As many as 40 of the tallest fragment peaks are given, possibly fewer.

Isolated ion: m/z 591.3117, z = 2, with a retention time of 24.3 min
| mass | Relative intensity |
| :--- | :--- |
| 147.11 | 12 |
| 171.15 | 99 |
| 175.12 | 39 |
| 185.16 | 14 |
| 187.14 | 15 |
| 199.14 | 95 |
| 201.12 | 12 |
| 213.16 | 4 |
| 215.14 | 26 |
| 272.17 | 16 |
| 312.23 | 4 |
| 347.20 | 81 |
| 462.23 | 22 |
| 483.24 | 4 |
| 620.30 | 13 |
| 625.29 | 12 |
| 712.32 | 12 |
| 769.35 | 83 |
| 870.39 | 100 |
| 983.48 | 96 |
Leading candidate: VVLTGSYDTAR
Assignment confidence: very high, 99%
Error: +0.0 ppm; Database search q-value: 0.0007; Measured neutral mass: 1180.609 Da
Peak annotations: 171.15: a2, 175.12: y1, 185.16: internal-VL-28, 187.14: internal-LT-28, 199.14: b2, 213.16: internal-VL, 215.14: internal-LT, 312.23: b3, 347.20: y3, 462.23: y4, 483.24: y9-18^2, 625.29: y5, 712.32: y6, 769.35: y7, 870.39: y8, 983.48: y9

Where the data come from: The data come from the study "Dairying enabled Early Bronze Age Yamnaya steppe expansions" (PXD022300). Experimental condition: organism: Homo sapiens; material: dental calculus (ancient). Peptides were generated by digestion with trypsin. Which instrument? Q Exactive HF.